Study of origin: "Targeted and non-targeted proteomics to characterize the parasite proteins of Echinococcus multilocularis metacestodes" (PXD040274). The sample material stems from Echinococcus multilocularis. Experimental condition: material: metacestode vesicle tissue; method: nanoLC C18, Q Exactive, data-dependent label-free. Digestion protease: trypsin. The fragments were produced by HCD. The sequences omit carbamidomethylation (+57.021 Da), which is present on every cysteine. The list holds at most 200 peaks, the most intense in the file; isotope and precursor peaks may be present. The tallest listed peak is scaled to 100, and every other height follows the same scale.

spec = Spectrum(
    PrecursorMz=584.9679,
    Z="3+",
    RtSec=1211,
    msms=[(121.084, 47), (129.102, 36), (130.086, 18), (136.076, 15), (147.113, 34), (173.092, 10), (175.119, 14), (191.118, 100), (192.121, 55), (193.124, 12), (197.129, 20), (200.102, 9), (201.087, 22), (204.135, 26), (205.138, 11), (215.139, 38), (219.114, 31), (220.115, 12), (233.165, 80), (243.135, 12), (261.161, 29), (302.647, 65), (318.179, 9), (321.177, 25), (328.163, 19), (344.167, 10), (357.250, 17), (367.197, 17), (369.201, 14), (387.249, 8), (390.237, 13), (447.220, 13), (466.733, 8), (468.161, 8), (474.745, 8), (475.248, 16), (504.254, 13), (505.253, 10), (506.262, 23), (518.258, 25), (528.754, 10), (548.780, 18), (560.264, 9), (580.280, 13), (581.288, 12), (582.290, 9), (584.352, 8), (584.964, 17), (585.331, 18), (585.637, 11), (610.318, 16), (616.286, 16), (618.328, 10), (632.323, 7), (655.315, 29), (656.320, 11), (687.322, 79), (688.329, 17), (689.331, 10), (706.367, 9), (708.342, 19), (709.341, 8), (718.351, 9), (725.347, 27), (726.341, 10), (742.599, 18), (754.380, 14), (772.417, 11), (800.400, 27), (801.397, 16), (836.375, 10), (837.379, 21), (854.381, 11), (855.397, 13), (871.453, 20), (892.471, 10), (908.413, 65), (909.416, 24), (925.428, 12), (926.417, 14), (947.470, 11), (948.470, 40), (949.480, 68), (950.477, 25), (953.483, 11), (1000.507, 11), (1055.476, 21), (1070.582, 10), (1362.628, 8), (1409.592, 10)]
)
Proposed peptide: CRELGAIAQVHAENGK, probability 99%
Molecular formula: C72H121N25O24S
Calculated monoisotopic mass: 1751.8737 Da
Precursor mass error: +4.7 ppm
Explained intensity: 26%
Bonds covered: 11 of 15
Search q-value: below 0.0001
Species: Echinococcus multilocularis
Explained peaks: 129.102 = y1-H2O, 130.086 = y1-NH3, 147.113 = y1, 204.135 = y2, 318.179 = y3, 328.163 = y6^2, 344.167 = b6^2, 447.220 = y4, 518.258 = y5, 584.964 = precursor^3, 616.286 = b5, 618.328 = b11^2, 655.315 = y6, 656.320 = y6 iso1, 687.322 = b6, 688.329 = b6 iso1, 689.331 = b6 iso2, 718.351 = b13^2, 754.380 = y7, 772.417 = a7, 800.400 = b7, 801.397 = b7 iso1, 871.453 = b8, 953.483 = y9